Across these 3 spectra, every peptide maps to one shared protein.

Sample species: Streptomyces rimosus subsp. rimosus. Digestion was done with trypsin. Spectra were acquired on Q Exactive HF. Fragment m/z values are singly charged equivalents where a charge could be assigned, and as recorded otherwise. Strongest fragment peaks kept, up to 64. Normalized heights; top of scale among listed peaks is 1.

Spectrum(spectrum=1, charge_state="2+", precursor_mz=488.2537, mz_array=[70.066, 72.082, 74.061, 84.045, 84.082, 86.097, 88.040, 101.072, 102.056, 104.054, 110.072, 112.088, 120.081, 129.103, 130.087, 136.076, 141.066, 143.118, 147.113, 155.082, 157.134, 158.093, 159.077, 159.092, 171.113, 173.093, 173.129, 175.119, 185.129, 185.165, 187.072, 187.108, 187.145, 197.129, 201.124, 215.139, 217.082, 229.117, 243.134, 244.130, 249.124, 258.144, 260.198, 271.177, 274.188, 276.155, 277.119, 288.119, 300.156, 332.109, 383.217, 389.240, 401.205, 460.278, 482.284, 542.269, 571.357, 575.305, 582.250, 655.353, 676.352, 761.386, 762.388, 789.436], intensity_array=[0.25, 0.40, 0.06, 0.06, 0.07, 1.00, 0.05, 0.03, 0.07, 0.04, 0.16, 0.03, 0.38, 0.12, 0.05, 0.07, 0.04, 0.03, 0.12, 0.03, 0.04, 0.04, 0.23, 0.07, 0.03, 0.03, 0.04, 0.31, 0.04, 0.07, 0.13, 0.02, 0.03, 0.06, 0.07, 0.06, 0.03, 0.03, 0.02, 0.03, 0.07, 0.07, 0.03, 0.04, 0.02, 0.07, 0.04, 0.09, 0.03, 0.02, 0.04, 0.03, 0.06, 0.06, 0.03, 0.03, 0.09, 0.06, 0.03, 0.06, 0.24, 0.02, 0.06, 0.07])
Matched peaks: 147.11 -> y1+, 276.16 -> y2+, 389.24 -> y3+, 460.28 -> y4+, 575.31 -> y5+, 676.35 -> y6+, 789.44 -> y7+, 187.07 -> b2+, 300.16 -> b3+, 401.21 -> b4+, 129.10 -> y1-H2O+, 130.09 -> y1-NH3+, 258.14 -> y2-H2O+, 88.04 -> a1+, 159.08 -> a2+, 288.12 -> internal-TDA, 74.06 -> imm(T), 84.05 -> imm(E-H2O), 84.08 -> imm(K-NH3), 86.10 -> imm(L/I), 102.06 -> imm(E)
Hits:
* DAITDALEK (99%)

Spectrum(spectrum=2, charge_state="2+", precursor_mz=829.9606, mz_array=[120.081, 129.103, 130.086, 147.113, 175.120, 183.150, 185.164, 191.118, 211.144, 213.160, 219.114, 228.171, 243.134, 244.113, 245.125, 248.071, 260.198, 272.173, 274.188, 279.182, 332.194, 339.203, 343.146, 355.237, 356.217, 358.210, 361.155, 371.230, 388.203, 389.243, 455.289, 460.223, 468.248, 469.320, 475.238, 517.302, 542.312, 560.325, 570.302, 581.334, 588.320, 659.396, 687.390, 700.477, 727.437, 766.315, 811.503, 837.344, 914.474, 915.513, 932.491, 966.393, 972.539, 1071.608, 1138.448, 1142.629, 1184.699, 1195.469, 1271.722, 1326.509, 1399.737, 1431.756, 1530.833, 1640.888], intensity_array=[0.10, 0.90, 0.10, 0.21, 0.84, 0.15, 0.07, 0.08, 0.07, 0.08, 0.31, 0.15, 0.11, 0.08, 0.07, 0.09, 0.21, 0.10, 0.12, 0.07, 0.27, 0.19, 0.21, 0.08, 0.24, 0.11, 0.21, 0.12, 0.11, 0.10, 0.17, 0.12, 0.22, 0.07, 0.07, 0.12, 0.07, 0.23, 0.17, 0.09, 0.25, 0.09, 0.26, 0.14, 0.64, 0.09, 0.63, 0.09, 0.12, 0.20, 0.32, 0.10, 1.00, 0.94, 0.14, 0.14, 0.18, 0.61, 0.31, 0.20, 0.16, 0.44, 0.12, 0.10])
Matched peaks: 147.11 -> y1+, 260.20 -> y2+, 389.24 -> y3+, 517.30 -> y4+, 727.44 -> y6+, 915.51 -> y8+, 972.54 -> y9+, 1071.61 -> y10+, 1184.70 -> y11+, 1271.72 -> y12+, 1431.76 -> y13+, 1530.83 -> y14+, 228.17 -> b2+, 388.20 -> b3+, 475.24 -> b4+, 588.32 -> b5+, 687.39 -> b6+, 932.49 -> b9+, 1142.63 -> b11+, 1399.74 -> b13+, 129.10 -> y1-H2O+, 130.09 -> y1-NH3+, 371.23 -> y3-H2O+, 211.14 -> b2-NH3+, 914.47 -> b9-H2O+, 560.33 -> a5+, 659.40 -> a6+, 185.16 -> internal-IV-CO, 213.16 -> internal-IV, 243.13 -> internal-EI, 248.07 -> internal-C(+57.02)S, 339.20 -> internal-PLQ, 343.15 -> internal-C(+57.02)SI-H2O, 361.16 -> internal-C(+57.02)SI, 460.22 -> internal-VC(+57.02)SI, 468.25 -> internal-PLQE, 581.33 -> internal-PLQEI
Hits:
* KVC(+57.02)SIVGSTPLQEIK (99%)

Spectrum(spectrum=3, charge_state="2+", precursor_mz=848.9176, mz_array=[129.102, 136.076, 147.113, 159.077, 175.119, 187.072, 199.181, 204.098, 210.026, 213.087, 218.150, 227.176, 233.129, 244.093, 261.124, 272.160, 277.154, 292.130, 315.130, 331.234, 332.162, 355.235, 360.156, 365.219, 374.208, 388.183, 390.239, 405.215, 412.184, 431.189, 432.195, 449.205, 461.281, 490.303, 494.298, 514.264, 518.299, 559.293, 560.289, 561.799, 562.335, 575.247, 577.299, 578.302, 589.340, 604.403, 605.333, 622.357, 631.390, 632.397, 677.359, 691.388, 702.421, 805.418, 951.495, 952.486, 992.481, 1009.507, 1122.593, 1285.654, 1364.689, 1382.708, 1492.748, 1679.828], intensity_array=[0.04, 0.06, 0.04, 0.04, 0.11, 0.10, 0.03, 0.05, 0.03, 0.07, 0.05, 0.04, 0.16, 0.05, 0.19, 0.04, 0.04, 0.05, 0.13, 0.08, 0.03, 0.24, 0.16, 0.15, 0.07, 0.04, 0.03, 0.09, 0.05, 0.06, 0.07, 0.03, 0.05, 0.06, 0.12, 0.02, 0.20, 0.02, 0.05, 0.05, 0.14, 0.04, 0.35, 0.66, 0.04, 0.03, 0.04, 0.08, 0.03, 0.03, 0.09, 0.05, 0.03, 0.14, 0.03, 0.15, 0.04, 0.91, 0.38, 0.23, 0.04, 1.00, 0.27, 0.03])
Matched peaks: 175.12 -> y1+, 461.28 -> y4+, 562.34 -> y5+, 677.36 -> y6+, 805.42 -> y7+, 952.49 -> y8+, 1009.51 -> y9+, 1122.59 -> y10+, 561.80 -> y10++, 1285.65 -> y11+, 1382.71 -> y12+, 187.07 -> b2+, 315.13 -> b3+, 412.18 -> b4+, 575.25 -> b5+, 992.48 -> y9-NH3+, 1364.69 -> y12-H2O+, 1492.75 -> y13-H2O+, 159.08 -> a2+, 233.13 -> internal-PY-CO, 244.09 -> internal-DQ, 261.12 -> internal-PY, 277.15 -> internal-YL, 374.21 -> internal-PYL, 578.30 -> internal-PYLGF, 136.08 -> imm(Y)
Hits:
* ADQPYLGFQDTTGKR (99%)

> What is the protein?
ABC transporter glutamine-binding protein GlnH (glnH3, A0ABY3Z228).

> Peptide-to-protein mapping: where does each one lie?
ADQPYLGFQDTTGKR (72-86), KVCSIVGSTPLQEIK (176-190), DAITDALEK (262-270).

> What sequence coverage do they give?
In residues: 39 of 302, or 13%.